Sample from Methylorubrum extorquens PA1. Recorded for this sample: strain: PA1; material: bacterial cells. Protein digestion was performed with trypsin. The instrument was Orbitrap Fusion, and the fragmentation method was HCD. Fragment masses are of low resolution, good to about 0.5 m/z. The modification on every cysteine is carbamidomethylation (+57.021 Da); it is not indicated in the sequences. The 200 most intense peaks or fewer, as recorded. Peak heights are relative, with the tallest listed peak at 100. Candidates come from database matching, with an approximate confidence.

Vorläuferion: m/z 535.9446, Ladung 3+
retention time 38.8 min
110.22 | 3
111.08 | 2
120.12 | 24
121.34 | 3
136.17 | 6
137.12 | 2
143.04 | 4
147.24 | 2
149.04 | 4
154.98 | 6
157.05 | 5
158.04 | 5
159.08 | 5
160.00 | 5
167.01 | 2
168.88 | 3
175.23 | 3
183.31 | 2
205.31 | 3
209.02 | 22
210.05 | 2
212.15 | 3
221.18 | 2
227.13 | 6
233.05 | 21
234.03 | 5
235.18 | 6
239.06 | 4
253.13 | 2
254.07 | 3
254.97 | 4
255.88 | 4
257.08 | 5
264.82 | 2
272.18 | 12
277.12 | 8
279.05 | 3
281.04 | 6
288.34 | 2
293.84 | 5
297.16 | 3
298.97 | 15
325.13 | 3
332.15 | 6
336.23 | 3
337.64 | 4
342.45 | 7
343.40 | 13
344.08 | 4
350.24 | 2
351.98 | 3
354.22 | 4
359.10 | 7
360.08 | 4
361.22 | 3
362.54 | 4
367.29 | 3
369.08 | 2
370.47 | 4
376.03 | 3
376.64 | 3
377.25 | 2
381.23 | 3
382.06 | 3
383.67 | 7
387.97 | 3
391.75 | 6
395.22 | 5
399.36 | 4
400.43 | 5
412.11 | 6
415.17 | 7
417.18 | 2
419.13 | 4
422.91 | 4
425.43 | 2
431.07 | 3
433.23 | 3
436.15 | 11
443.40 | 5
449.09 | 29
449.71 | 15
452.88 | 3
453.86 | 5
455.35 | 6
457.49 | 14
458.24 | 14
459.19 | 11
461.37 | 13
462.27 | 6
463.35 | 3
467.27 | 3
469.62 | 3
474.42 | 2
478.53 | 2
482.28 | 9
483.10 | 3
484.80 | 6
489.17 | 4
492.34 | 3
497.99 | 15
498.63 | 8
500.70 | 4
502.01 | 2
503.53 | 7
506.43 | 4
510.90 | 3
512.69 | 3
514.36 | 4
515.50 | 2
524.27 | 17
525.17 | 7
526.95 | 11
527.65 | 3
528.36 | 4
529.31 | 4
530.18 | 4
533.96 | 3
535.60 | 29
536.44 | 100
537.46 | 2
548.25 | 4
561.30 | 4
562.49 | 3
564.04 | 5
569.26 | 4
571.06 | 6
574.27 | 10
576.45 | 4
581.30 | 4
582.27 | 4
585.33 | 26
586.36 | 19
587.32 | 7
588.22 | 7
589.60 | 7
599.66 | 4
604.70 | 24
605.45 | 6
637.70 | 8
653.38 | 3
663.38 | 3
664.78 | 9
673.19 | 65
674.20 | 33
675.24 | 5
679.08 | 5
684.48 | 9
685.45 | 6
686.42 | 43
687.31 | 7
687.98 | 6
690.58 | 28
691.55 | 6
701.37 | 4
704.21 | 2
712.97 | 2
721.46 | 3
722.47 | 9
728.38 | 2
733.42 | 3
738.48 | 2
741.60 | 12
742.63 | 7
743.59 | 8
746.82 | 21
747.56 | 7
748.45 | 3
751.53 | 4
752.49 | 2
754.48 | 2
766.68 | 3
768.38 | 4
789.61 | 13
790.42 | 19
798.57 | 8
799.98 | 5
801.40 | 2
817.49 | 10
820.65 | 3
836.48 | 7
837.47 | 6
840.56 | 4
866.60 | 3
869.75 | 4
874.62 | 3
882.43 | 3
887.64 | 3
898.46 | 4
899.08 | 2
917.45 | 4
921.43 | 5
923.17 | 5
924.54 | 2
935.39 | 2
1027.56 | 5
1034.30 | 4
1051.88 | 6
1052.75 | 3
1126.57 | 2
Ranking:
* AHPGVVEVMTGANAPR	0.99
PTMs: none; Molecular formula: C68H112N22O21S; Mass error: +1.7 ppm; Explained intensity: 14%; Cleavages seen: 10 of 15; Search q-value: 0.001; Observed mass: 1604.812 Da; Order taken from the database: A1-H2, P3-E7
Explained peaks:
- imm(H), 110.22
- y1, 175.23
- b2, 209.02
- y2, 272.18
- y3, 343.40
- y4, 457.49
- y5, 528.36
- y6, 585.33
- y7, 686.42
- y7 isotope, 687.31
- b7, 690.58
- b7 isotope, 691.55
- b8, 789.61
- y8, 817.49